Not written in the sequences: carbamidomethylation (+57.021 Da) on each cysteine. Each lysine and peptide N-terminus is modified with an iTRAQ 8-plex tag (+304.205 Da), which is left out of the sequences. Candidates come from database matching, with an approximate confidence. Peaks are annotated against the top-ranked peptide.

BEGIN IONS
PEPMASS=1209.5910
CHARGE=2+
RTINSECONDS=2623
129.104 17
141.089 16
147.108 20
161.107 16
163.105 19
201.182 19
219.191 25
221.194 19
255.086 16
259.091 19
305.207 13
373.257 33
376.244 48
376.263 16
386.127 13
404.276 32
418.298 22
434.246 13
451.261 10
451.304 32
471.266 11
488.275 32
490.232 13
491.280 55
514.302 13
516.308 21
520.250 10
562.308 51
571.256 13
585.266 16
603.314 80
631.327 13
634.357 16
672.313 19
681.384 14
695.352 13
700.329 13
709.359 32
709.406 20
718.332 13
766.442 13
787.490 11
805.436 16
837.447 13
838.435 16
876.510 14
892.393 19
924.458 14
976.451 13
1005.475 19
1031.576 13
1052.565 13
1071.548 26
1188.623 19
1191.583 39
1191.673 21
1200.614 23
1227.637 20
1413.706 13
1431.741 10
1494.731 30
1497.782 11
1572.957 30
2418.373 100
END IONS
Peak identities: y3 373.257, y4 488.275, y5 603.314, y6 718.332, y8 892.393, y9 1005.475, b4 695.352, b11 1413.706, y6-H2O 700.329, p-H2O++ 1200.614
Candidate peptides:
* GDAFQSFGVSLLSSN[+0.9840]DDVVR [moderate]

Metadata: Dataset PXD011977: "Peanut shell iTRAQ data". Species: Arachis hypogaea. Experimental condition: run type: fraction series; material: shell; extract: high-pH reversed-phase peptide fraction; itraq channels: mixed treatment conditions. Cleavage enzyme: trypsin. These spectra were measured on TripleTOF 5600.